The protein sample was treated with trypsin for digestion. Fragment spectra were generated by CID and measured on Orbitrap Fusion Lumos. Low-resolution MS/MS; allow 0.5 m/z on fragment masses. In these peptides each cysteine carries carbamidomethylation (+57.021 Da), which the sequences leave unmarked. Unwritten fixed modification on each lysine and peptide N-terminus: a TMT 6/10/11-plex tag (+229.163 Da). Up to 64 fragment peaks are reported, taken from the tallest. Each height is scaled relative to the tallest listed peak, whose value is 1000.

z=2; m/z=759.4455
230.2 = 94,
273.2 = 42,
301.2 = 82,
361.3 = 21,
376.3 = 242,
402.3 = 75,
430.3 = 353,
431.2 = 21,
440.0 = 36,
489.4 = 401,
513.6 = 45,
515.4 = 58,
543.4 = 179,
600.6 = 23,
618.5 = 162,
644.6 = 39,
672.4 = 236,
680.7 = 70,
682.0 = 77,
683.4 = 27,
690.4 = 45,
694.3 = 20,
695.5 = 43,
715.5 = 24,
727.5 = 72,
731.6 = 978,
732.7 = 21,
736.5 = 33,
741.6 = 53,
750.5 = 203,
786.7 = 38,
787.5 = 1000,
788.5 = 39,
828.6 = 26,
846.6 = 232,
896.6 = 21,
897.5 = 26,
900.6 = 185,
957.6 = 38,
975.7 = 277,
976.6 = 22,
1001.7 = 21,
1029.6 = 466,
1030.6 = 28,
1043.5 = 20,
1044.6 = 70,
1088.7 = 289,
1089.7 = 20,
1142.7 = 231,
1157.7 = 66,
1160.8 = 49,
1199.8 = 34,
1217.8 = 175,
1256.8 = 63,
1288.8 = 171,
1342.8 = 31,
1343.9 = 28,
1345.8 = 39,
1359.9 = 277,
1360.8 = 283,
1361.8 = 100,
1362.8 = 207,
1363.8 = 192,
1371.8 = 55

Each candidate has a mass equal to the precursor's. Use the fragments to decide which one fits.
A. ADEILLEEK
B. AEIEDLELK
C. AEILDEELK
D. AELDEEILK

Which one? B, AEIEDLELK.

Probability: 0.99
Fragment ions:
m/z 787.5: b5
m/z 731.6: y4
m/z 1029.6: b7
m/z 489.4: y2
m/z 430.3: b2
m/z 1088.7: y7
m/z 975.7: y6
m/z 376.3: y1
m/z 672.4: b4
m/z 846.6: y5
m/z 1142.7: b8
m/z 750.5: precursor-H2O 2+
m/z 900.6: b6
m/z 543.4: b3
m/z 1217.8: y8
m/z 618.5: y3
m/z 301.2: b1
m/z 402.3: a2
m/z 515.4: a3
m/z 273.2: a1
m/z 788.5: b5 M+1
m/z 957.6: y6-H2O
m/z 1199.8: y8-H2O
m/z 1030.6: b7 M+1
m/z 828.6: y5-H2O
m/z 976.6: y6 M+1
m/z 431.2: b2 M+1
m/z 732.7: y4 M+1
m/z 1001.7: a7
m/z 1089.7: y7 M+1